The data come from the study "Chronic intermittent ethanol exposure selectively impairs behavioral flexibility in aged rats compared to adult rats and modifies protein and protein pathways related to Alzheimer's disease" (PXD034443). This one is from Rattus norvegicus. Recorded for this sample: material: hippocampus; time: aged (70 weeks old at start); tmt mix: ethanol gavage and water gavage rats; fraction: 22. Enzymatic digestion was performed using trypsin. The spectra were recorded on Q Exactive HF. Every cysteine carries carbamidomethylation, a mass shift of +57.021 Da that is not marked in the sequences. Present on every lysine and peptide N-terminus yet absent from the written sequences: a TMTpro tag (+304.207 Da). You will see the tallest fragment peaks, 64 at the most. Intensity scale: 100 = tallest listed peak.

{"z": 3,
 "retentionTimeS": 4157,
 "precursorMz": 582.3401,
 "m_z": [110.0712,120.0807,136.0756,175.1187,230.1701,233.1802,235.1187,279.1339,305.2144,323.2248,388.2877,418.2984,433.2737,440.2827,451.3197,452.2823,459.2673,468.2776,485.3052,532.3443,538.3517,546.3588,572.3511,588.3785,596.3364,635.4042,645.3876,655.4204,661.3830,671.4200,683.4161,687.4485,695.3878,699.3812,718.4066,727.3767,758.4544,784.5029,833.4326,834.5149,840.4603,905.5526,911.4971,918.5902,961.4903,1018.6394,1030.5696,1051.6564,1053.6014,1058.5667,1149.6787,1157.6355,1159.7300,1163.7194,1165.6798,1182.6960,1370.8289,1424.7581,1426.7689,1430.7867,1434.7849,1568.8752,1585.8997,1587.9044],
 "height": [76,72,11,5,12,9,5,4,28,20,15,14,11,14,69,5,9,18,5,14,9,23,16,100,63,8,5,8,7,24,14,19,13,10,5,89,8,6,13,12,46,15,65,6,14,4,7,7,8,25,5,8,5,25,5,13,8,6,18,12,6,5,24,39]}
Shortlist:
* YQMLAFVHK | 0.99
PTMs: only the fixed ones
Elemental formula: C70[13C]14H131N15[15N]4O18S
Calculated monoisotopic mass: 1743.9991 Da
Error: -0.4 ppm
Cleavages seen: 8 of 8
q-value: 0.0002
Measured neutral mass: 1743.998 Da
Interpreted peaks: imm(H) (110.0712), imm(F) (120.0807), imm(Y) (136.0756), whole tag (305.2144), a1 (440.2827), y1 (451.3197), b1 (468.2776), y2 (588.3785), b2 (596.3364), y3 (687.4485), a3 (699.3812), b3 (727.3767), y4 (834.5149), b4 (840.4603), y5 (905.5526), b5 (911.4971), y6 (1018.6394), a6 (1030.5696), b6 (1058.5667), y7 (1149.6787), b7 (1157.6355)